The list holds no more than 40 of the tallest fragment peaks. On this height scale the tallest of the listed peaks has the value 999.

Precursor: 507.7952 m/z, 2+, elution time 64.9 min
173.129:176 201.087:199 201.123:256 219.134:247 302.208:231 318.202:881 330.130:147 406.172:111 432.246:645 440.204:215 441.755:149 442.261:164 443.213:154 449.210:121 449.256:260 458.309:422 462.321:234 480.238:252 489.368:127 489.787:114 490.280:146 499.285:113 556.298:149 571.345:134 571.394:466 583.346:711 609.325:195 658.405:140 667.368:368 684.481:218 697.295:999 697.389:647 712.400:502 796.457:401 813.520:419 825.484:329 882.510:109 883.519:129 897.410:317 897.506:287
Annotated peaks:
318.202,y3
583.346,b5
697.389,b6
432.246,y4
796.457,b7
897.506,b8
201.123,y2-H2O
219.134,y2
499.285,prec-NH3++
ID: VLQELNVTV
How sure: confident
Could also be: none
Formula: C45H79N11O15 | Backbone bonds with an ion: 4 of 8 | Precursor neutral mass: 1013.576 Da | Order not shown by the fragments: V1-L5

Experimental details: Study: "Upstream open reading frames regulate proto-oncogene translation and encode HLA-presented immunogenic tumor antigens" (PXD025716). The sample was prepared from Homo sapiens. Recorded for this sample: material: CD34-enriched hematopoietic progenitor cells from mobilized blood; clinical group: benign (no hematological malignancy); extract: HLA class I peptides (W6/32 immunoaffinity); method: nano-LC-MS/MS, Orbitrap Fusion Lumos, CID, positive. The spectra come from peptides that were not subjected to protease digestion. These are CID spectra.